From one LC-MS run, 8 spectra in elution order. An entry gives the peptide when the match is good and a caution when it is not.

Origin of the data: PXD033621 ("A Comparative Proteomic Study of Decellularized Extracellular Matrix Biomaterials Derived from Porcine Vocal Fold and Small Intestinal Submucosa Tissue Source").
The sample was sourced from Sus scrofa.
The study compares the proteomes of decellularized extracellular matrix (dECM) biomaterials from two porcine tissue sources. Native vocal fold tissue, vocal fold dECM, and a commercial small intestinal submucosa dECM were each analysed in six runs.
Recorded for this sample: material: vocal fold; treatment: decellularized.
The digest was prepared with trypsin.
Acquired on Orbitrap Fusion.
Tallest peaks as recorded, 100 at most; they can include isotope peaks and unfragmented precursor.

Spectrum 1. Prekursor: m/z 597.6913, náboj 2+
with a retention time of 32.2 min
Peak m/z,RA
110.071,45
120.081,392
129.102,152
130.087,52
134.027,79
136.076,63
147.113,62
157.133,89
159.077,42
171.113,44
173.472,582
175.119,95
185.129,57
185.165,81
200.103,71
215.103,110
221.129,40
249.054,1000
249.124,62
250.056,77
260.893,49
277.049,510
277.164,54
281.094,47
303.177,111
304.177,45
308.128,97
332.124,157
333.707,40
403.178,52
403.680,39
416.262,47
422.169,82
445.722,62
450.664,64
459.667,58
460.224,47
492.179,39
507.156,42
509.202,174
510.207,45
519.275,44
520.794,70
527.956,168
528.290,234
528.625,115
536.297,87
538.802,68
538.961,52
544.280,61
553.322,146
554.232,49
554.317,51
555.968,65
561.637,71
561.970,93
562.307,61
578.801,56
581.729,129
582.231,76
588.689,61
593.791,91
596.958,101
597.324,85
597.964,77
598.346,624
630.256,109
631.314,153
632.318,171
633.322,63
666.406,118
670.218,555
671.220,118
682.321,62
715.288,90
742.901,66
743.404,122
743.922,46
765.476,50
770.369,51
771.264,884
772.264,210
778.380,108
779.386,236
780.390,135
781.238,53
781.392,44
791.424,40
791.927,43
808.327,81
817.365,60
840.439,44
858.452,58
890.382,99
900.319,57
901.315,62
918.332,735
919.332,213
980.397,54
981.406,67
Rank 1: DC[Carboxymethyl]FTC[Carboxymethyl]SNC[Carboxymethyl]K
Reliability: near certain
Molecular formula: C45H67N11O21S3; Share of listed intensity explained: 45%; Bonds covered: 7 of 8
Assignments:
- 120.081: imm(F)
- 129.102: y1-H2O
- 130.087: y1-NH3
- 147.113: y1
- 221.129: internal FT-CO
- 249.054: a2
- 249.124: internal FT
- 250.056: a2 iso1
- 277.049: b2
- 308.128: y2
- 422.169: y3
- 450.664: y7-H2O 2+
- 459.667: y7 2+
- 492.179: y4-NH3
- 507.156: b4-H2O
- 509.202: y4
- 510.207: y4 iso1
- 588.689: precursor-H2O 2+
- 670.218: y5
- 671.220: y5 iso1
- 771.264: y6
- 772.264: y6 iso1
- 900.319: y7-H2O
- 901.315: y7-NH3
- 918.332: y7
- 919.332: y7 iso1

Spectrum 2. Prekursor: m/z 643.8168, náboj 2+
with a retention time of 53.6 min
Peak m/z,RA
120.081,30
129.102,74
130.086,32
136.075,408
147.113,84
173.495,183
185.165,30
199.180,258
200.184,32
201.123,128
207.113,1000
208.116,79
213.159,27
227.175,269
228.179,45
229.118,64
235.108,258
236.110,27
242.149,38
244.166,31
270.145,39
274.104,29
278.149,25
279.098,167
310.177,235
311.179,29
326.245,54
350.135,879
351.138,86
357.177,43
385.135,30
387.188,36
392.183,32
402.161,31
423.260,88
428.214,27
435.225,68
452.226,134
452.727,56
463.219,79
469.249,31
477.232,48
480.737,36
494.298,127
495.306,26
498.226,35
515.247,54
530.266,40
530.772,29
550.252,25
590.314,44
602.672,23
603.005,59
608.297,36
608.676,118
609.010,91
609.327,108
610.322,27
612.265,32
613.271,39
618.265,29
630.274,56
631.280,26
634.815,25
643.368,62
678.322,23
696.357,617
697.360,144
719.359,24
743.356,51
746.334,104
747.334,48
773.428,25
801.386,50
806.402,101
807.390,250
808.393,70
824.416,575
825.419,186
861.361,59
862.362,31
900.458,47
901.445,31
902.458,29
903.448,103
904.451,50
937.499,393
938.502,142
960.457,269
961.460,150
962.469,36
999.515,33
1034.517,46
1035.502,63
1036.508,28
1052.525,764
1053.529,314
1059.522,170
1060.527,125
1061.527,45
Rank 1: AYDLQSDAIYK
Reliability: toss-up
Other candidates: AYDLQSDALYK, toss-up
Leucine and isoleucine cannot be told apart here.
Assignments (best match):
- 129.102: y1-H2O
- 130.086: y1-NH3
- 136.075: imm(Y)
- 147.113: y1
- 201.123: internal DL-CO
- 207.113: a2
- 208.116: a2 iso1
- 229.118: internal DL
- 235.108: b2
- 236.110: b2 iso1
- 242.149: internal LQ
- 274.104: internal SDA
- 279.098: internal YD
- 310.177: y2
- 311.179: y2 iso1
- 350.135: b3
- 351.138: b3 iso1
- 357.177: internal DLQ
- 387.188: internal SDAI
- 392.183: internal YDL
- 402.161: internal QSDA
- 423.260: y3
- 435.225: a4
- 463.219: b4
- 469.249: y8 2+
- 494.298: y4
- 495.306: y4 iso1
- 608.297: y10 2+
- 609.327: y5
- 634.815: precursor-H2O 2+
- 696.357: y6
- 697.360: y6 iso1
- 806.402: y7-H2O
- 807.390: y7-NH3
- 808.393: y7-NH3 iso1
- 824.416: y7
- 825.419: y7 iso1
- 937.499: y8
- 938.502: y8 iso1
- 1034.517: y9-H2O
- 1035.502: y9-NH3
- 1036.508: y9-NH3 iso1
- 1052.525: y9
- 1053.529: y9 iso1
Probably mixed in: ILVGPSEIGDASK [z=2] - b2 227.175, b3 326.245, y5 477.232, y6 590.314, y7 719.359, y9 903.448

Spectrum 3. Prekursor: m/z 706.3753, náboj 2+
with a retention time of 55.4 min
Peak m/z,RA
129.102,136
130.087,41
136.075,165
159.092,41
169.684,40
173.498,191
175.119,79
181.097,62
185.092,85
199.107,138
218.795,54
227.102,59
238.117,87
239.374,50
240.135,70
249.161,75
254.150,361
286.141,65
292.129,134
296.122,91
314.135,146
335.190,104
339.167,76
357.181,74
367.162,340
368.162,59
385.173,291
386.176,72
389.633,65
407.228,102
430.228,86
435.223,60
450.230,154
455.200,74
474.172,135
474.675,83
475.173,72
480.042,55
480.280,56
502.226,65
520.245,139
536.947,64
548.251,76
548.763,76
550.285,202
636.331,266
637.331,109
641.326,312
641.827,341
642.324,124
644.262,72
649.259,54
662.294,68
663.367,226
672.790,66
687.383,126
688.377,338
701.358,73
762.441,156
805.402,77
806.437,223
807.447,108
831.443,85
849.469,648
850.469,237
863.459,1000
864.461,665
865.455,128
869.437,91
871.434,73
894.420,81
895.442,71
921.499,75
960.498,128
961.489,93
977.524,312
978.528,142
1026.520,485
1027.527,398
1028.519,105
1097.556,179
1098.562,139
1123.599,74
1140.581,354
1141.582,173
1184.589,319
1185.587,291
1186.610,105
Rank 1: ASIYQSVITNTSK
Reliability: near certain
Molecular formula: C61H102N16O22; Share of listed intensity explained: 27%; Bonds covered: 7 of 12
Assignments:
- 129.102: y1-H2O
- 130.087: y1-NH3
- 136.075: imm(Y)
- 254.150: b3-H2O
- 335.190: y3
- 407.228: a4
- 430.228: internal ITNT
- 435.223: b4
- 550.285: y5
- 663.367: y6
- 762.441: y7
- 831.443: y8-H2O
- 849.469: y8
- 850.469: y8 iso1
- 960.498: y9-NH3
- 977.524: y9
- 978.528: y9 iso1
- 1140.581: y10
- 1141.582: y10 iso1

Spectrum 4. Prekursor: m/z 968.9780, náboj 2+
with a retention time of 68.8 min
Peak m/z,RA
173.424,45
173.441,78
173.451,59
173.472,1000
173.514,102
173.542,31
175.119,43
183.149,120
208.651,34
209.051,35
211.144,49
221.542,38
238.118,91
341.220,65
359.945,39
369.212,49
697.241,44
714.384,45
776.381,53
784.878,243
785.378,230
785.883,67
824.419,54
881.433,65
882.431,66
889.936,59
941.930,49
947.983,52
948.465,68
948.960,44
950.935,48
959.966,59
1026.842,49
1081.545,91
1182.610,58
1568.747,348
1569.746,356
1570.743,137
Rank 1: GTPIPDSSTSLGSGEFTGVK
Reliability: very likely
Molecular formula: C83H133N21O32; Share of listed intensity explained: 49%; Bonds covered: 6 of 19
Assignments:
- 238.118: b3-H2O
- 341.220: a4
- 369.212: b4
- 784.878: y16 2+
- 785.378: y16 2+ iso1
- 785.883: y16 2+ iso2
- 824.419: y8
- 881.433: y9
- 882.431: y9 iso1
- 889.936: y18 2+
- 959.966: precursor-H2O 2+
- 1081.545: y11
- 1182.610: y12
- 1568.747: y16
- 1569.746: y16 iso1
- 1570.743: y16 iso2

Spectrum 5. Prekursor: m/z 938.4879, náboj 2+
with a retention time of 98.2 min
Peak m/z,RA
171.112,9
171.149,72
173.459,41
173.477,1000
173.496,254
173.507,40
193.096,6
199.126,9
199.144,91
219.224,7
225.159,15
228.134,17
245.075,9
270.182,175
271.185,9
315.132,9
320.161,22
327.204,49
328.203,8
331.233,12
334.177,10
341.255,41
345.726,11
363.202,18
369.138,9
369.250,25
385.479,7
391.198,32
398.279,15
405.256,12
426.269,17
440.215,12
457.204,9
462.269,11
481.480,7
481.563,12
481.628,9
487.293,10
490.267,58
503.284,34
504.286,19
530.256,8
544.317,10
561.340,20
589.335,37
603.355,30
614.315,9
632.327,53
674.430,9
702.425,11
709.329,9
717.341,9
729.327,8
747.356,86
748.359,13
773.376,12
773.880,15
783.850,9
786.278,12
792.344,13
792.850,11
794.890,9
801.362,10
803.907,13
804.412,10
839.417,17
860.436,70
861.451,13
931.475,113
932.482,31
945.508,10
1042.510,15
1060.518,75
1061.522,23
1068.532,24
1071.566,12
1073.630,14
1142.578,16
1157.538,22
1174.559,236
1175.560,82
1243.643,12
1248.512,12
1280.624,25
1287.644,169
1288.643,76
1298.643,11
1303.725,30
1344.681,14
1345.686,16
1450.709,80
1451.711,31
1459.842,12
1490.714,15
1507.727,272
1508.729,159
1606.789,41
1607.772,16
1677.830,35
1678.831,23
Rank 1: VVAVGYINEAIDEGDALK
Reliability: near certain
Molecular formula: C83H134N20O29; Share of listed intensity explained: 57%; Bonds covered: 13 of 17
Assignments:
- 171.112: internal VA
- 171.149: a2
- 199.144: b2
- 228.134: internal IN
- 245.075: internal DE
- 270.182: b3
- 271.185: b3 iso1
- 315.132: internal NEA
- 320.161: internal VGY
- 327.204: internal VAVG
- 331.233: y3
- 334.177: internal GYI
- 341.255: a4
- 369.250: b4
- 391.198: internal YIN
- 398.279: a5
- 426.269: b5
- 503.284: y5
- 504.286: y5 iso1
- 561.340: a6
- 589.335: b6
- 614.315: y6-H2O
- 632.327: y6
- 702.425: b7
- 717.341: y13-NH3 2+
- 747.356: y7
- 748.359: y7 iso1
- 794.890: y15-H2O 2+
- 803.907: y15 2+
- 804.412: y15 2+ iso1
- 839.417: y16 2+
- 860.436: y8
- 931.475: y9
- 932.482: y9 iso1
- 945.508: b9
- 1042.510: y10-H2O
- 1060.518: y10
- 1061.522: y10 iso1
- 1157.538: y11-NH3
- 1174.559: y11
- 1175.560: y11 iso1
- 1287.644: y12
- 1288.643: y12 iso1
- 1450.709: y13
- 1451.711: y13 iso1
- 1490.714: y14-NH3
- 1507.727: y14
- 1508.729: y14 iso1
- 1606.789: y15
- 1677.830: y16
- 1678.831: y16 iso1

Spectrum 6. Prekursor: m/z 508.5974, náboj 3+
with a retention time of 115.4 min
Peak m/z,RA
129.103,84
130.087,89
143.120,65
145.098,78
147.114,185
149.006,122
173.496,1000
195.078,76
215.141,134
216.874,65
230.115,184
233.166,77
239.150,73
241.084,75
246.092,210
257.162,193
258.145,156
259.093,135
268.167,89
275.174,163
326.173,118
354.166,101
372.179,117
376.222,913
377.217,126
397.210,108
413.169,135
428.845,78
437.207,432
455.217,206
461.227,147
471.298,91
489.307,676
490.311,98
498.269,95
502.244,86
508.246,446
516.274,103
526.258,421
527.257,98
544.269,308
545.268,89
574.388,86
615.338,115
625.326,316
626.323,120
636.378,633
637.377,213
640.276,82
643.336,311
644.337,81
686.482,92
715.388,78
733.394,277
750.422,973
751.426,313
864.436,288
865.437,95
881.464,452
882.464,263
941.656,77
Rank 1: EELTAVMNFLTQK
Reliability: near certain
Molecular formula: C67H110N16O22S; Share of listed intensity explained: 70%; Bonds covered: 10 of 12
Assignments:
- 129.103: y1-H2O
- 130.087: y1-NH3
- 147.114: y1
- 215.141: internal LT
- 230.115: internal TQ
- 241.084: b2-H2O
- 246.092: internal MN
- 257.162: y2-H2O
- 258.145: y2-NH3
- 259.093: b2
- 275.174: y2
- 354.166: b3-H2O
- 372.179: b3
- 376.222: y3
- 455.217: b4-H2O
- 471.298: y4-H2O
- 489.307: y4
- 490.311: y4 iso1
- 516.274: a5
- 526.258: b5-H2O
- 527.257: b5-H2O iso1
- 544.269: b5
- 545.268: b5 iso1
- 615.338: a6
- 625.326: b6-H2O
- 636.378: y5
- 637.377: y5 iso1
- 643.336: b6
- 644.337: b6 iso1
- 733.394: y6-NH3
- 750.422: y6
- 751.426: y6 iso1
- 864.436: y7-NH3
- 865.437: y7-NH3 iso1
- 881.464: y7
- 882.464: y7 iso1

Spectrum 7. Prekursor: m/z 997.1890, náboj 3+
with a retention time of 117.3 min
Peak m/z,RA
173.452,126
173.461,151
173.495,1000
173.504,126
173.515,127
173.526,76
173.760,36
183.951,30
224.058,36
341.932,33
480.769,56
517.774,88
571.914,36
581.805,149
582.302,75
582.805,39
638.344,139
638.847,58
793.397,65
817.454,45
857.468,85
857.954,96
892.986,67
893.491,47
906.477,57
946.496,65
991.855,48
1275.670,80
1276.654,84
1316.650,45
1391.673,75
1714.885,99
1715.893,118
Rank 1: DRDAVHVLQQLPLLDAMQESSQGVLAR
Reliability: very likely
Molecular formula: C127H213N39O42S; Share of listed intensity explained: 42%; Bonds covered: 10 of 26; From protein: BPI fold containing family B member 1 (BPIFB1, A0A4X1T1S8)
Assignments:
- 517.774: b9 2+
- 581.805: b10 2+
- 582.302: b10 2+ iso1
- 582.805: b10 2+ iso2
- 638.344: b11 2+
- 638.847: b11 2+ iso1
- 793.397: b7
- 817.454: y8
- 857.468: b15 2+
- 857.954: y16 2+
- 892.986: b16 2+
- 893.491: b16 2+ iso1
- 906.477: b8
- 946.496: y9
- 1275.670: b11
- 1391.673: y13
- 1714.885: y16
- 1715.893: y16 iso1

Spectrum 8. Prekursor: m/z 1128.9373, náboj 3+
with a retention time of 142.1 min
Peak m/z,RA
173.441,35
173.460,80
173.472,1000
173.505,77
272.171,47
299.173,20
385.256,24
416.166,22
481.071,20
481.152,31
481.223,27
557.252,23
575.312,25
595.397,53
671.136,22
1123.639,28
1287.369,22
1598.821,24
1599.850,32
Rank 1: VQALIYPVLQALDFNTPSYQQNANTPILPR
Reliability: toss-up
Assignments:
- 272.171: y2
- 299.173: b3
- 385.256: y3
- 595.397: y5
- 1123.639: y10
- 1598.821: y14